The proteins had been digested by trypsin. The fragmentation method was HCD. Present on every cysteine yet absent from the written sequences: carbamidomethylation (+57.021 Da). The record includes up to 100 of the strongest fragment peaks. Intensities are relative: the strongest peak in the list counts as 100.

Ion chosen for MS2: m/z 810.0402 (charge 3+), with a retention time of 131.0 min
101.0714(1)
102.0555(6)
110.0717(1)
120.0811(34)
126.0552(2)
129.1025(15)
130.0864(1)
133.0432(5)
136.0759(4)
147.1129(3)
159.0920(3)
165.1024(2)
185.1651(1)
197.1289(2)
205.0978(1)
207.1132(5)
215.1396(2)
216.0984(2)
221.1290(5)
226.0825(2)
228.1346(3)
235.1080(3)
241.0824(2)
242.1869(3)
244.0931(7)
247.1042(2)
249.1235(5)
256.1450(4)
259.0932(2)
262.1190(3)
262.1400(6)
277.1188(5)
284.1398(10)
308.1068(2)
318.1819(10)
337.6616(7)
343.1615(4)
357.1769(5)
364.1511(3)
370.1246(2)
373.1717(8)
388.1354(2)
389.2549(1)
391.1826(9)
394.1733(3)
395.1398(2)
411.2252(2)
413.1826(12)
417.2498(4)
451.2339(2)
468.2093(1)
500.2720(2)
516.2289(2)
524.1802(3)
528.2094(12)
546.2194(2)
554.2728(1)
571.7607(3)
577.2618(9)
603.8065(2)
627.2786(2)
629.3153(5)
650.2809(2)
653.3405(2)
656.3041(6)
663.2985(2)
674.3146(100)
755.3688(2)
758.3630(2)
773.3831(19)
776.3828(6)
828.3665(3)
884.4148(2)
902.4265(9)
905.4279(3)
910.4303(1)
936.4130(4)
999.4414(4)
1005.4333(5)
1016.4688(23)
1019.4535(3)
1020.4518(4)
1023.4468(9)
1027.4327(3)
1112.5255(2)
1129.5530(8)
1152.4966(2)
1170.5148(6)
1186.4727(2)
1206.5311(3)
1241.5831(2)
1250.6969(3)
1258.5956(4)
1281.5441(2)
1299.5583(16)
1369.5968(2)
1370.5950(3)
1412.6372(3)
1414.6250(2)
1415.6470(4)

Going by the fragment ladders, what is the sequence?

The precursor ion (m/z 810.0402, charge 3+) has a neutral mass of 2427.099 Da.

y series, C-terminal end first, starting from the mass of water plus a proton (19.018):
y1 147.1129: +128.0951 = K
y2 262.1400: +115.0271 = D
y3 391.1826: +129.0426 = E
y4 577.2618: +186.0792 = W
y5 674.3146: +97.0528 = P
y6 773.3831: +99.0685 = V
y7 902.4265: +129.0434 = E
y8 1016.4688: +114.0423 = N
y9 1129.5530: +113.0842 = L/I
y10 1258.5956: +129.0426 = maybe E
Difference between MH+ and the last y ion: 1169.51 = a gap, left open

b ladder, starting at 1.007 for a proton, read from the N-terminus:
b2 242.1869: +241.1796 = a gap that may be K + L/I (this step gives no order)
b4 500.2720: +258.0851 = maybe E + E
b5 629.3153: +129.0433 = E
b6 776.3828: +147.0675 = F
b7 936.4130: +160.0302 = C(+57.02)
b8 1023.4468: +87.0338 = S
b9 1170.5148: +147.0680 = F
b10 1299.5583: +129.0435 = maybe E
b11 1412.6372: +113.0789 = L/I

What the steps support is (241.1796 Da)(258.0851 Da)EFCSF(129.0435 Da)LNEVPWEDK; they leave the rest open. Mass does not tell L from I, so L stands for either.

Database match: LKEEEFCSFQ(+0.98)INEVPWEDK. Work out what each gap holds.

LK weighs 241.179, for the gap of 241.1796.
EE weighs 258.085, for the gap of 258.0851.
Q(+0.98) weighs 129.043, for the gap of 129.0435.
Peptide mass: 2427.094 Da (calculated).

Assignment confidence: 0.99
Explained peaks: immonium E at 102.0555 | immonium F at 120.0811 | y1-H2O at 129.1025 | y1-NH3 at 130.0864 | immonium C(cam) at 133.0432 | y1 at 147.1129 | immonium W at 159.0920 | int. VP at 197.1289 | int. SF-CO at 207.1132 | int. NE-CO at 216.0984 | int. NE-H2O at 226.0825 | int. IN at 228.1346 | int. SF at 235.1080 | int. EE-H2O at 241.0824 | b2 at 242.1869 | int. NE at 244.0931 | int. EF-CO at 249.1235 | int. PW-CO at 256.1450 | int. EE at 259.0932 | y2 at 262.1400 | int. EF at 277.1188 | int. PW at 284.1398 | int. FC at 308.1068 | y5^2+ at 337.6616 | int. NEV at 343.1615 | int. Q(+0.98)IN at 357.1769 | int. SFQ(+0.98) at 364.1511 | int. EEE-H2O at 370.1246 | y3-H2O at 373.1717 | int. EEE at 388.1354 | y3 at 391.1826 | int. FCS at 395.1398 | int. PWE at 413.1826 | b4 at 500.2720 | int. KEEE at 516.2289 | int. EFCS at 524.1802 | int. PWED at 528.2094 | y4 at 577.2618 | b5 at 629.3153 | b10^2+ at 650.2809 | y5-H2O at 656.3041 | y5 at 674.3146 | y6-H2O at 755.3688 | y6 at 773.3831 | b6 at 776.3828 | b13^2+ at 828.3665 | y7-H2O at 884.4148 | y7 at 902.4265 | b7 at 936.4130 | y8-NH3 at 999.4414 | b8-H2O at 1005.4333 | y8 at 1016.4688 | b8 at 1023.4468 | y9-NH3 at 1112.5255 | y9 at 1129.5530 | b9-H2O at 1152.4966 | b9 at 1170.5148 | y10 at 1258.5956 | b10-H2O at 1281.5441 | b10 at 1299.5583 | b11 at 1412.6372